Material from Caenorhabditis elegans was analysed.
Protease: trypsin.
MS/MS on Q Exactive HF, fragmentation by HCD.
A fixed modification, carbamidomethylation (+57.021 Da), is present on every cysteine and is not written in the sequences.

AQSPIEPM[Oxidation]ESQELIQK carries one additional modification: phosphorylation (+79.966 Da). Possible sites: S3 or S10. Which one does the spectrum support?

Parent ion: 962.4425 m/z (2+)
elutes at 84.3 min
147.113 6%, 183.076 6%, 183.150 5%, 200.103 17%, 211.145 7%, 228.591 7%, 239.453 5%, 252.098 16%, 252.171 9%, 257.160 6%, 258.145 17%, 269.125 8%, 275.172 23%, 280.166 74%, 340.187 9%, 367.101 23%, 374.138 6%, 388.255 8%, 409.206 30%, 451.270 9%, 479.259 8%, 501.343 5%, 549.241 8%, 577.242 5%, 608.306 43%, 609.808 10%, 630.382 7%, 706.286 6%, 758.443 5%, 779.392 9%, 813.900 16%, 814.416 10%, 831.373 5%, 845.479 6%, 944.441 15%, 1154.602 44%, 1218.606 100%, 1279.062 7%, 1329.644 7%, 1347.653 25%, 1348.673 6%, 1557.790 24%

With the modification at S3, the peptide reads AQS[Phospho]PIEPM[Oxidation]ESQELIQK. With the modification on S3 there is a fit to y10 at 1218.606, y11 at 1347.653 and y13 at 1557.790; with it on S10 there is not.

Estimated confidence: very strong
Interpreted peaks:
1218.606 → y10
1154.602 → y10-CH4SO
608.306 → b6-H3PO4
1347.653 → y11
1557.790 → y13
367.101 → b3
275.172 → y2
200.103 → b2
258.145 → y2-NH3
813.900 → y14-H3PO4²⁺
609.808 → y10²⁺
779.392 → y13²⁺
340.187 → int(PIE)
269.125 → b3-H3PO4
479.259 → b5-H3PO4
388.255 → y3
549.241 → a5
1329.644 → y11-H2O
211.145 → int(PI)
630.382 → y5
147.113 → y1
183.076 → b2-NH3
257.160 → y2-H2O
374.138 → int(EPM[Oxidation])
706.286 → b6
845.479 → y7
577.242 → b5
758.443 → y6
501.343 → y4
183.150 → int(PI-CO)